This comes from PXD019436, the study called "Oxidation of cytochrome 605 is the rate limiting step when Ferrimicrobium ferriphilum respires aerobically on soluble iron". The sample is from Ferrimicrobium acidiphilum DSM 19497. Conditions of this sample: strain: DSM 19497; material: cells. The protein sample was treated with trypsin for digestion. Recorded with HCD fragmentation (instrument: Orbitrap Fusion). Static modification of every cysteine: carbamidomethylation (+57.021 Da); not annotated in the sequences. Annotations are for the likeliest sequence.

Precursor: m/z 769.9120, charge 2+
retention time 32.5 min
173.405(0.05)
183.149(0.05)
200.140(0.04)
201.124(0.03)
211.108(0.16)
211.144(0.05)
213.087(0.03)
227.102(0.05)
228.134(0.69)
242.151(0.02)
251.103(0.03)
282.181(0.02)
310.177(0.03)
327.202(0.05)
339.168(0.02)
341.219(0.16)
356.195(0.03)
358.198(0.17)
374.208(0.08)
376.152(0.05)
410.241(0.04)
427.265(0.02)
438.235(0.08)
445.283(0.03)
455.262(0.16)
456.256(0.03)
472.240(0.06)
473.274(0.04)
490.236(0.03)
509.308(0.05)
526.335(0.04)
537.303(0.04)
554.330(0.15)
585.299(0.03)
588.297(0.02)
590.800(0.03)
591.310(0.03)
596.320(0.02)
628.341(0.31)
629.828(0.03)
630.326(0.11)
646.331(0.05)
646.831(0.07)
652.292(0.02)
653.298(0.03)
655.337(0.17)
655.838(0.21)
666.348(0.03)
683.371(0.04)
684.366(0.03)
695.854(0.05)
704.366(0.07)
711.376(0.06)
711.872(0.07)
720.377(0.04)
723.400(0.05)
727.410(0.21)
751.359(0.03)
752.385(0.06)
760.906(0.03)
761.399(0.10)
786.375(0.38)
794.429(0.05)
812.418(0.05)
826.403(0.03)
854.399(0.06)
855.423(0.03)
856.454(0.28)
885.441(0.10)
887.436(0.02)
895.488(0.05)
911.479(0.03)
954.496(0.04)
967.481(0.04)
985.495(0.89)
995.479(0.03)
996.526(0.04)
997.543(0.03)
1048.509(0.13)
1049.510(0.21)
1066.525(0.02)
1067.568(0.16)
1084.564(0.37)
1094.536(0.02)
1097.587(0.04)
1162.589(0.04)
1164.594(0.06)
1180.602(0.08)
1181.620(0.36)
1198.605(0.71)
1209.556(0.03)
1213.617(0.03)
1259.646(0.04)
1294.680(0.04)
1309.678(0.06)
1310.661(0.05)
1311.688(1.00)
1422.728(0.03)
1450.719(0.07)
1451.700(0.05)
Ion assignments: 358.198 is y3, 472.240 is y4, 628.341 is y5, 727.410 is y6, 856.454 is y7, 985.495 is y8, 1084.564 is y9, 1198.605 is y10, 1311.688 is y11, 720.377 is y12^2, 228.134 is b2, 341.219 is b3, 455.262 is b4, 554.330 is b5, 683.371 is b6, 812.418 is b7, 911.479 is b8, 1181.620 is b10, 591.310 is b10^2, 704.366 is b12^2, 967.481 is y8-H2O, 1180.602 is y10-H2O, 590.800 is y10-H2O^2, 1422.728 is y12-NH3, 711.376 is y12-H2O^2, 711.872 is y12-NH3^2, 211.108 is b2-NH3, 438.235 is b4-NH3, 537.303 is b5-NH3, 666.348 is b6-NH3, 1164.594 is b10-NH3, 695.854 is b12-NH3^2, 200.140 is a2, 427.265 is a4, 526.335 is a5, 760.906 is p-H2O^2, 761.399 is p-NH3^2, 227.102 is internal-PE, 242.151 is internal-QL, 327.202 is internal-LNV, 356.195 is internal-QLN
Sequences that fit:
1) VQLNVEEVRNPEL, probability 0.99
Precursor error: -0.4 ppm; Cleavages seen: 11 of 12; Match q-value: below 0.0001; Taxon: Ferrimicrobium acidiphilum; Neutral mass: 1537.809 Da; Stretches of unproven order: P11-E12